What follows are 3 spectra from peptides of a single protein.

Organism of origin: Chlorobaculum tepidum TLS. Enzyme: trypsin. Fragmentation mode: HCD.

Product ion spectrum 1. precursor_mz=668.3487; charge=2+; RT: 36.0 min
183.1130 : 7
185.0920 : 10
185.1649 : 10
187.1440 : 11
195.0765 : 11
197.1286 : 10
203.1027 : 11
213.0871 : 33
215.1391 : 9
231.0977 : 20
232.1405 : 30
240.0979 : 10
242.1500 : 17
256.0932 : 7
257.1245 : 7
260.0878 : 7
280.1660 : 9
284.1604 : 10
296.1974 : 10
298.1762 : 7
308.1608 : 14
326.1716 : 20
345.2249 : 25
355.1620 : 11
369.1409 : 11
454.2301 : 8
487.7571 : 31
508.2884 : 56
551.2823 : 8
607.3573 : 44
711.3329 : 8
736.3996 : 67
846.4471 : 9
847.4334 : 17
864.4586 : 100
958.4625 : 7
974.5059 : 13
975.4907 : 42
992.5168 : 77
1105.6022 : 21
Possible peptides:
* ETIQQEVYLGR [firm]
Matched peaks:
187.1440	int. TI-28
197.1286	int. TI-18
203.1027	a2
213.0871	b2-18
215.1391	int. TI
231.0977	b2
232.1405	y2
242.1500	int. IQ
257.1245	int. QQ
326.1716	b3-18
345.2249	y3
454.2301	b4-18
487.7571	y8-18^2+
508.2884	y4
607.3573	y5
711.3329	b6-18
736.3996	y6
846.4471	y7-18
847.4334	y7-17
864.4586	y7
974.5059	y8-18
975.4907	y8-17
992.5168	y8
1105.6022	y9

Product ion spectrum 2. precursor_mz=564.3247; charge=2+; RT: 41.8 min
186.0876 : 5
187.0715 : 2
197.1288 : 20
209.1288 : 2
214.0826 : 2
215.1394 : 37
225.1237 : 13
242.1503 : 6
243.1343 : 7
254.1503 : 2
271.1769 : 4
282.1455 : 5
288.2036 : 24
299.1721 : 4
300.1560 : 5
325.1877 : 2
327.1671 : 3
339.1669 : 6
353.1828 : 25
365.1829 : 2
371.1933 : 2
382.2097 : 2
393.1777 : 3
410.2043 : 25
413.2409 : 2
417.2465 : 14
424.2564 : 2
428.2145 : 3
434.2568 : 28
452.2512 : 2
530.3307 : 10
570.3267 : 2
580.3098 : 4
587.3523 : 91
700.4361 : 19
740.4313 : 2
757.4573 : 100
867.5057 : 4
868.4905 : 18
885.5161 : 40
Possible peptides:
* ELQGLGLEIR [firm]
Matched peaks:
186.0876	int. QG
215.1394	a2
225.1237	b2-18
242.1503	int. LQ
243.1343	b2
271.1769	y2-17
282.1455	int. GLE-18
288.2036	y2
299.1721	int. LQG
300.1560	int. GLE
353.1828	b3-18
371.1933	b3
410.2043	b4-18
413.2409	int. LGLE
417.2465	y3
428.2145	b4
434.2568	y8-18^2+
530.3307	y4
570.3267	y5-17
580.3098	b6-18
587.3523	y5
700.4361	y6
740.4313	y7-17
757.4573	y7
867.5057	y8-18
868.4905	y8-17
885.5161	y8

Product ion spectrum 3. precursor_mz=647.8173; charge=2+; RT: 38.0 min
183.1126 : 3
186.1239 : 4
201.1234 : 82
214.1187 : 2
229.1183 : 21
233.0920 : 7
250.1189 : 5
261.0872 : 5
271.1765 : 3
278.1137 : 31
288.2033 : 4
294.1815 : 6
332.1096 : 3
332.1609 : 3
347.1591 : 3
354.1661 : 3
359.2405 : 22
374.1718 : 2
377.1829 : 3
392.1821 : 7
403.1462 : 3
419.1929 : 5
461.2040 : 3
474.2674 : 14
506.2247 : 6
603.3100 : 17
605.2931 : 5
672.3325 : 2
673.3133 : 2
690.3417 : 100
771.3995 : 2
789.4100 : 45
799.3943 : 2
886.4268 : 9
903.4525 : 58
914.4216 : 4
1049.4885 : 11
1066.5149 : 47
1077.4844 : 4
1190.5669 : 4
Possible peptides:
* DIYNVSEDALR [firm]
Matched peaks:
186.1239	int. NV-28
201.1234	a2
214.1187	int. NV
229.1183	b2
250.1189	int. YN-28
271.1765	y2-17
278.1137	int. YN
288.2033	y2
332.1096	int. SED
359.2405	y3
374.1718	b3-18
377.1829	int. YNV
392.1821	b3
403.1462	int. SEDA
474.2674	y4
506.2247	b4
603.3100	y5
605.2931	b5
672.3325	y6-18
673.3133	y6-17
690.3417	y6
771.3995	y7-18
789.4100	y7
886.4268	y8-17
903.4525	y8
1049.4885	y9-17
1066.5149	y9

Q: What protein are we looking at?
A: DNA-directed RNA polymerase subunit beta (rpoB, Q8KG15).

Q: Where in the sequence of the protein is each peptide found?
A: ETIQQEVYLGR (118-128), DIYNVSEDALR (847-857), ELQGLGLEIR (1288-1297).

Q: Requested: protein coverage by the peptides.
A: They cover 2% of the protein, 32 of its 1303 residues.